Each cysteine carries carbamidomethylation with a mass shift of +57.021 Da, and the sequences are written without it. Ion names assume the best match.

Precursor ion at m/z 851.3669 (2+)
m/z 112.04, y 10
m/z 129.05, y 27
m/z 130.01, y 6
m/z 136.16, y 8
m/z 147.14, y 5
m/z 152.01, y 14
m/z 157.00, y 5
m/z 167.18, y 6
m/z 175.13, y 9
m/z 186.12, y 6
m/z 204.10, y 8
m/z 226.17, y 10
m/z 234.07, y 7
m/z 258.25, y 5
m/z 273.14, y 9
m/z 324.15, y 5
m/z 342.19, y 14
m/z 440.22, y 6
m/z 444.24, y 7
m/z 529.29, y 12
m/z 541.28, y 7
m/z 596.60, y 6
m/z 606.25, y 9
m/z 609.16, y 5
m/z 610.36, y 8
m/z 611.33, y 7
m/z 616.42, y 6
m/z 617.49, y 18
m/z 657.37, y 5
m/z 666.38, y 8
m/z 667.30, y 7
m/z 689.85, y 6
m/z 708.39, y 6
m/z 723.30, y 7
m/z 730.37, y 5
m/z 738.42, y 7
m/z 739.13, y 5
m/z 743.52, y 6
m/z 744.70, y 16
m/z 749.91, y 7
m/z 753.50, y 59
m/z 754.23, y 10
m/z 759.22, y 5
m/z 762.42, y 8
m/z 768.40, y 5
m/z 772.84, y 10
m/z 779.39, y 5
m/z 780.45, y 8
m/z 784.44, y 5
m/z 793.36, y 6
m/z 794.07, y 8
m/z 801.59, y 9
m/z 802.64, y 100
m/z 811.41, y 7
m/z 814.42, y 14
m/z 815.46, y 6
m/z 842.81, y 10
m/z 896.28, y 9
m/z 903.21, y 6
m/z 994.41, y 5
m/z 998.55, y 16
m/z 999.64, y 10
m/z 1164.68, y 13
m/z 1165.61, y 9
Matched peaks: 175.13 [y1] | 273.14 [b3] | 342.19 [b4-H3PO4] | 440.22 [b4] | 444.24 [b9-H3PO4++] | 529.29 [y5] | 606.25 [b6-H3PO4] | 616.42 [y6] | 666.38 [y13-H3PO4++] | 730.37 [y14-H3PO4++] | 779.39 [y14++] | 802.64 [parent-H3PO4++] | 814.42 [y8] | 815.46 [y8 13C] | 998.55 [y10] | 999.64 [y10 13C] | 1164.68 [y12-H3PO4]
Possible sequences: {"SGKS[Phospho]PS[Phospho]PSPTSPGSLR": "strong"}
Modifications: phosphorylation on S4 and phosphorylation on S6; Molecular formula: C64H110N20O30P2; Theoretical neutral mass: 1700.7172 Da; Bond coverage: 8 of 15; From protein: Serine/threonine-protein kinase DCLK1 (DCLK1, O15075); Residues: 327-342; Protein's organism: Homo sapiens; Observed mass: 1700.719 Da; Residues the ladder does not order: S1-G2, P5-S6, P7-S8, P9-T10, P12-L15

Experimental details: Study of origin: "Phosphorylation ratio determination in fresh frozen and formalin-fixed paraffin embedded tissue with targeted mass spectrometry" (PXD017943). The analysed material came from Homo sapiens. The sample: material: fresh frozen brain tissue; clinical group: normal brain. The data come from Orbitrap Fusion Lumos. Low-resolution MS/MS; allow 0.5 m/z on fragment masses.